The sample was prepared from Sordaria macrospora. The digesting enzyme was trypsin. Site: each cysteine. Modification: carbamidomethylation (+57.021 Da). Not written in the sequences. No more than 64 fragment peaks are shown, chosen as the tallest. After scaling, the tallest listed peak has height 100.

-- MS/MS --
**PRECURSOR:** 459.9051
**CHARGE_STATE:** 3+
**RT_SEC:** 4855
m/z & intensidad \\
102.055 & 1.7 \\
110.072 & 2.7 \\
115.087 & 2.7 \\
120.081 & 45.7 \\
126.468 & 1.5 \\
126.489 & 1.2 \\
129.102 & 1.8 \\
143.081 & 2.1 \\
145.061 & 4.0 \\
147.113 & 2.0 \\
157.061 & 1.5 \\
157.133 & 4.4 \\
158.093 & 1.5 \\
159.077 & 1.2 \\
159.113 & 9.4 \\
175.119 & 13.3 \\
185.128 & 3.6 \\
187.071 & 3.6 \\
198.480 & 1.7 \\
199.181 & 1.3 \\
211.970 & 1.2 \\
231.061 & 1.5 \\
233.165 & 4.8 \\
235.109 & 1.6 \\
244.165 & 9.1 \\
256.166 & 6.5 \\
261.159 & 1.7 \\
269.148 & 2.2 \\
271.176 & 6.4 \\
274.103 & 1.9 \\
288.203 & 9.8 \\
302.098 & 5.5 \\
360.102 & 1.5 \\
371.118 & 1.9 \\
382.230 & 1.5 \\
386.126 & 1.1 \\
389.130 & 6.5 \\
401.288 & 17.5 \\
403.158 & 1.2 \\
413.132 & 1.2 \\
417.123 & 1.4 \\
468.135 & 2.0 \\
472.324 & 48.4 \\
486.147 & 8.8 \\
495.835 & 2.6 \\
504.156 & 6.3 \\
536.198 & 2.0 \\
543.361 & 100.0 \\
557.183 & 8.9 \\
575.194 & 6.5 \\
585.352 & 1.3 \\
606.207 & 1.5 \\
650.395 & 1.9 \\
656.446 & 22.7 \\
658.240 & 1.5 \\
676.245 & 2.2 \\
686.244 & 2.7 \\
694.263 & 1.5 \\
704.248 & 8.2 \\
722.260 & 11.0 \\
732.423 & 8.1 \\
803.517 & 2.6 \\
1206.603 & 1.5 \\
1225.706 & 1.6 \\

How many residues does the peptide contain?
It contains 13 residues.

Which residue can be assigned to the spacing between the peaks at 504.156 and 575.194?
Gap of 71.038 observed, consistent with residue mass 71.037 for alanine (A).

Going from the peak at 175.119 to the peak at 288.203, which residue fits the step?
The gap is 113.084, which matches leucine or isoleucine (L/I), residue mass 113.084.

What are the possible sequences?
SGEDDAFIAALIR (confidence 99%)

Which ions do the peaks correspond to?
y1 at 175.12, y2 at 288.20, y3 at 401.29, y4 at 472.32, y5 at 543.36, y6 at 656.45, y7 at 803.52, b2 at 145.06, b3 at 274.10, b4 at 389.13, b5 at 504.16, b6 at 575.19, b7 at 722.26, y1-NH3 at 158.09, y2-NH3 at 271.18, b4-H2O at 371.12, b5-H2O at 486.15, b6-H2O at 557.18, b7-H2O at 704.25, a7 at 694.26, internal AA-CO at 115.09, internal AA at 143.08, internal IA-CO at 157.13, internal GE-CO at 159.08, internal IA at 185.13, internal GE at 187.07, internal DD at 231.06, internal FI-CO at 233.17, internal IAA at 256.17, internal FI at 261.16, internal GED at 302.10, internal EDD at 360.10, internal GEDD at 417.12, immonium E at 102.06, immonium F at 120.08

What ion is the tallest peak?
Assignment for m/z 543.361: y5, i.e. the last 5 residues (AALIR), charge 1+.

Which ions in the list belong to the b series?
b2, b3, b4, b5, b6 and b7.